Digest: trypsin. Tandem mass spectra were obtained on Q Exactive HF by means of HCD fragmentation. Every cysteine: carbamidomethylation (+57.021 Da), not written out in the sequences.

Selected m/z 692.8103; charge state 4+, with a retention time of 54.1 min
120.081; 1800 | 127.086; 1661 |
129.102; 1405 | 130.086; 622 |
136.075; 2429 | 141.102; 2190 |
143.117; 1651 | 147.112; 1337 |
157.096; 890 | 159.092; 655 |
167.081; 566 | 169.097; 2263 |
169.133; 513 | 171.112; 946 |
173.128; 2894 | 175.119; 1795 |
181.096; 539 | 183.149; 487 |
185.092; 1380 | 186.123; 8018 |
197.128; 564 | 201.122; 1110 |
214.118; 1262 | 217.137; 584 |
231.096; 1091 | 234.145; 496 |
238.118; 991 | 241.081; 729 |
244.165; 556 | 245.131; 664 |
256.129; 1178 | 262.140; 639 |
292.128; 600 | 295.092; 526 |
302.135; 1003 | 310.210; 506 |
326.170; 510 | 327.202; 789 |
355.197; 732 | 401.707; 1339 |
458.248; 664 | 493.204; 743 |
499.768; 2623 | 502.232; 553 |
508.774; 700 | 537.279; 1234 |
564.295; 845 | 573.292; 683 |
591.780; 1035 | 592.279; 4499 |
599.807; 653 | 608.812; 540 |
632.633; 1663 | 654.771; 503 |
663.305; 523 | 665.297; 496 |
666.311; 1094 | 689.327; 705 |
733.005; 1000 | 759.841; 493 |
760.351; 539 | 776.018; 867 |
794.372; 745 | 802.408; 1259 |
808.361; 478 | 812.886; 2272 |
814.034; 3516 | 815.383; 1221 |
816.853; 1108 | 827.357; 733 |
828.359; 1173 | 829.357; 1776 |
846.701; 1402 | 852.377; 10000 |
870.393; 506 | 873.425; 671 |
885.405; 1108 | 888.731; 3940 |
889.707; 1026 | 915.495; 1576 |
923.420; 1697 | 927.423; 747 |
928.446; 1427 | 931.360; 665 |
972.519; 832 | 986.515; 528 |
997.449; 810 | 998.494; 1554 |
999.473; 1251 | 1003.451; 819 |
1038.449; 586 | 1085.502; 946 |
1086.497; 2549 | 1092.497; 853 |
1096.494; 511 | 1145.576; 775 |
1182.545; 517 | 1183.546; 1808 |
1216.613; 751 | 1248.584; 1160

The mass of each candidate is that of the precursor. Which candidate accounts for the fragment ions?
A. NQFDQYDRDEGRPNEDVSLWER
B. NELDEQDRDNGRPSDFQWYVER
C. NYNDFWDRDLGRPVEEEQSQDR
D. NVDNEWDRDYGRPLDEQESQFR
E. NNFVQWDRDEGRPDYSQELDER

D, namely NVDNEWDRDYGRPLDEQESQFR. Compare the matched b and y ions: 3 for A, 2 for B, 2 for C, 16 for D and 2 for E.

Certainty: 0.99
Peak labels:
| m/z | ion |
|---|---|
| 175.12 | y1 |
| 537.28 | y4 |
| 666.31 | y5 |
| 794.37 | y6 |
| 923.42 | y7 |
| 1038.45 | y8 |
| 1248.58 | y10 |
| 812.89 | y13++ |
| 870.39 | y14++ |
| 632.63 | y15+++ |
| 733.01 | y17+++ |
| 776.02 | y18+++ |
| 814.03 | y19+++ |
| 852.38 | y20+++ |
| 885.41 | y21+++ |
| 214.12 | b2 |
| 997.45 | y16-NH3++ |
| 186.12 | a2 |
| 326.17 | internal-PLD |
| 120.08 | Imm-F |
| 136.08 | Imm-Y |
| 159.09 | Imm-W |